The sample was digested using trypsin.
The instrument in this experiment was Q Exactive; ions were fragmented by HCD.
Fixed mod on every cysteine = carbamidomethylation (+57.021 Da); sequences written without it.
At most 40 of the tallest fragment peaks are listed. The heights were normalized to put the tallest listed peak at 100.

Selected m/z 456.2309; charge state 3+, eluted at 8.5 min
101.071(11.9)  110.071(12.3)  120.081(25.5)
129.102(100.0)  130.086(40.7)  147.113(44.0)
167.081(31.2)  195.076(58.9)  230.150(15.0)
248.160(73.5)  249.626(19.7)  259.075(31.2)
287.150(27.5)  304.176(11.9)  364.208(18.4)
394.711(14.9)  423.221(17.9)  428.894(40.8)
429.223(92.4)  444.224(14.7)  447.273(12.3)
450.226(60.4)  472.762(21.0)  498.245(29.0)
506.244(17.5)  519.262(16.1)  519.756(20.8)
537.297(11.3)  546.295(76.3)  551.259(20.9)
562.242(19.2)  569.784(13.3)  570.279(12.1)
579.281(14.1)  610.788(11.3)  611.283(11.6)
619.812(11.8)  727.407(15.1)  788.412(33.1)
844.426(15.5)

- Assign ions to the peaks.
  * 147.11 = y1 +K
* 248.16 = y2 +T
* 506.24 = y4 +EE
* 788.41 = y7 +PGK
* 394.71 = y7++
* 472.76 = y8++ +R
* 546.30 = y9++ +F
* 619.81 = y10++ +M[Oxidation]
* 610.79 = b10++
* 129.10 = y1-H2O
* 130.09 = y1-NH3
* 230.15 = y2-H2O
* 259.08 = b2-NH3
* 562.24 = b4-NH3
* 551.26 = b9-H2O++
* 101.07 = a1
* 450.23 = p-H2O+++
* 304.18 = FR internal
* 120.08 = imm. F

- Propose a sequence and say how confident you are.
  QM[Oxidation]FRPGKEETK [99%]

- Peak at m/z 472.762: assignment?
  m/z 472.762 is labelled y8++, which refers to the last 8 residues (RPGKEETK), charge 2+.